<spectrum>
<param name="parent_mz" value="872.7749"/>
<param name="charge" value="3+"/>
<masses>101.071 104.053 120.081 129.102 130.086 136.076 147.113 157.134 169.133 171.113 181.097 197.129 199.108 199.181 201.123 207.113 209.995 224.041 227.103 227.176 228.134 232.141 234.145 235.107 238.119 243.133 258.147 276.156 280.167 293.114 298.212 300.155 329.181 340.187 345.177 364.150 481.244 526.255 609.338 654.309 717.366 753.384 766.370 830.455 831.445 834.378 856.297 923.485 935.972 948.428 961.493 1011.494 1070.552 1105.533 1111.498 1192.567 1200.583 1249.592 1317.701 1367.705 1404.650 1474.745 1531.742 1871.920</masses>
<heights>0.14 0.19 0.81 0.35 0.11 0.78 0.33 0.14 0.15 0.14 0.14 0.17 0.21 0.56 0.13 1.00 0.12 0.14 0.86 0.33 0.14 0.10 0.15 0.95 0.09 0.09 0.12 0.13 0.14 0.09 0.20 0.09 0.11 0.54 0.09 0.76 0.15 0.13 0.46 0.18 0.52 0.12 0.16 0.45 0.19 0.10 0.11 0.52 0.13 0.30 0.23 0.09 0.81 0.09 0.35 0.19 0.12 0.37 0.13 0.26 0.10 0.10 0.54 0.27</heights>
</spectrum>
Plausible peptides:
  RFGADAVLMSGSGPTVFGLVQYESK	99%
Elemental formula: C117H182N30O36S; Intensity explained: 39%; Cleavages seen: 13 of 24; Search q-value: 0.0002; From protein: 4-diphosphocytidyl-2-C-methyl-D-erythritol kinase (ispE, P37550); Taxon: Bacillus subtilis; Measured neutral mass: 2615.303 Da; Residues whose order the peaks leave open: R1-V7, S10-G11, P14-V16, G18-L19, Y22-E23
Peak annotations: {"immonium Q": 101.071, "immonium M": 104.053, "immonium F": 120.081, "y(1)-H2O": 129.102, "y(1)-NH3": 130.086, "immonium Y": 136.076, "y(1)": 147.113, "y(2)": 234.145, "y(3)-H2O": 345.177, "b(9)++": 481.244, "y(4)": 526.255, "y(5)": 654.309, "b(7)": 717.366, "y(6)": 753.384, "b(8)": 830.455, "y(8)": 923.485, "b(9)": 961.493, "y(9)": 1070.552, "b(11)": 1105.533, "b(12)": 1192.567, "b(13)": 1249.592, "y(12)": 1367.705}

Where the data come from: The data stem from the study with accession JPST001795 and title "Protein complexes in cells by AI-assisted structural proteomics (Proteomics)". Species: Bacillus subtilis subsp. subtilis str. 168. Experimental condition: strain: 168. The peptides come from proteins digested with trypsin. Which instrument? Q Exactive.